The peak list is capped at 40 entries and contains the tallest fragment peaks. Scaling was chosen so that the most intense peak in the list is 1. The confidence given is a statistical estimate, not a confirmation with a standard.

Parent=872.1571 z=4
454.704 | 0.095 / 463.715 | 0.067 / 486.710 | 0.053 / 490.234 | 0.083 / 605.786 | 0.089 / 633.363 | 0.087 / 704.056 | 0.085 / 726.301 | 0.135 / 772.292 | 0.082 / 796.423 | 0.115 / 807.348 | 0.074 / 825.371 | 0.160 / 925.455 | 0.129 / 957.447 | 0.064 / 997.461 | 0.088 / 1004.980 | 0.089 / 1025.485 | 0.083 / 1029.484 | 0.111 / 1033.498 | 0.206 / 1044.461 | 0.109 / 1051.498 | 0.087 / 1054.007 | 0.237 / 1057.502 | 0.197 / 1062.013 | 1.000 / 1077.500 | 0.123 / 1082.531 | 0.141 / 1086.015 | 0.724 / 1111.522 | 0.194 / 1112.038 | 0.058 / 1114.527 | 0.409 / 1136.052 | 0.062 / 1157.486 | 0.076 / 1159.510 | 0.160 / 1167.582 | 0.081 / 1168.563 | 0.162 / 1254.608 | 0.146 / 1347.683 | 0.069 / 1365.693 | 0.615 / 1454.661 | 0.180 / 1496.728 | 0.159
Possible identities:
* MVGENNEVTANVGGGSSSNK[+57.0215]MPTLEEYGTNLTK, speculative, 35%
* none of these, fair, 65%
Measured neutral mass: 3484.599 Da
Peak identities: y6 = 633.36; y7 +Y = 796.42; y8 +E = 925.46; y10 +LE = 1167.58; y12 +PT = 1365.69; y13 +M = 1496.73; y19++ = 1057.50; y20++ +G = 1086.02; y21++ +G = 1114.53; b11 = 1159.51; y12-H2O = 1347.68; y20-NH3++ = 1077.50

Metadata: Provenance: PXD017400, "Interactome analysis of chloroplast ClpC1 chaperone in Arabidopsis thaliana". The specimen is from Arabidopsis thaliana. The sample: material: rosette leaf, StrepTactin affinity eluate. Digest: trypsin. Measurements were performed with Q Exactive as the instrument.